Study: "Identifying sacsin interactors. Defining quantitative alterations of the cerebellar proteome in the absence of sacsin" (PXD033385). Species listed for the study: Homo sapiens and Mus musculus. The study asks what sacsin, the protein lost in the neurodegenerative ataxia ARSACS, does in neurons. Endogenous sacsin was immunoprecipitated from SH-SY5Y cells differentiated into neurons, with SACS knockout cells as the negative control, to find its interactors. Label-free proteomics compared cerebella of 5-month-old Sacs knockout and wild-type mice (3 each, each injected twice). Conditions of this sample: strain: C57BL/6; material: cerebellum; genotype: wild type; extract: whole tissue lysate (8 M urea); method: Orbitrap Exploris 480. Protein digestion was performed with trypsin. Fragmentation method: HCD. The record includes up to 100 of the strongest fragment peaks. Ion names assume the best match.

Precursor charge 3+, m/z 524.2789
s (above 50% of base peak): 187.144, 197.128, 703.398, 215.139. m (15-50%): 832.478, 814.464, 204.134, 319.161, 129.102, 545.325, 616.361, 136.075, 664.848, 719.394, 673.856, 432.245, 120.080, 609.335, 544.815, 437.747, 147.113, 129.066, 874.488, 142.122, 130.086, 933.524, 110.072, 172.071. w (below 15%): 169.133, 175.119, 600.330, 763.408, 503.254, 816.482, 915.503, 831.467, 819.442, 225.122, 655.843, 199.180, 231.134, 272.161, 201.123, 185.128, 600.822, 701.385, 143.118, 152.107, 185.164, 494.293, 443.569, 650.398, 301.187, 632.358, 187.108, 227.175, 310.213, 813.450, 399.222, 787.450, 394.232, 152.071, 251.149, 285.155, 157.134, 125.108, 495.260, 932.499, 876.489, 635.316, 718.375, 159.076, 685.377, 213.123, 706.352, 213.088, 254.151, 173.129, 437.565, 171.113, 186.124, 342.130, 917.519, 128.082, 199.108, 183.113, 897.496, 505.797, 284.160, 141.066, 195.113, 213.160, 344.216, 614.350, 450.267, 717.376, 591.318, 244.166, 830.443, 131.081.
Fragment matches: y(1) +K at 147.11, y(5) at 650.40, y(6) +H at 787.45, y(6) 2+ at 394.23, y(7) +S at 874.49, y(7) 2+ at 437.75, y(8) 2+ +L at 494.29, y(9) 2+ +T at 544.82, y(10) 2+ +E at 609.34, y(11) 2+ +E at 673.86, b(2) +[Gln->pyro-Glu]-QI at 225.12, y(1)-H2O at 129.10, y(1)-NH3 at 130.09, y(10)-H2O 2+ at 600.33, y(10)-NH3 2+ at 600.82, y(11)-H2O 2+ at 664.85, a(2) at 197.13, immonium H at 110.07, immonium F at 120.08
Proposed peptide: [Gln->pyro-Glu]-QIEETLSHFRLSK (secure)
Modifications: cyclisation to pyroglutamate on the N-terminus | Chemical formula: C70H111N19O22 | Precursor mass error: -0.1 ppm | Backbone bonds with an ion: 8 of 12 | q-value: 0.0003 | Source protein: Hexokinase-1 (Hk1, P17710) | Species: Mus musculus | Precursor neutral mass: 1569.815 Da | Residues whose order the peaks leave open: Q1-I2, F9-S12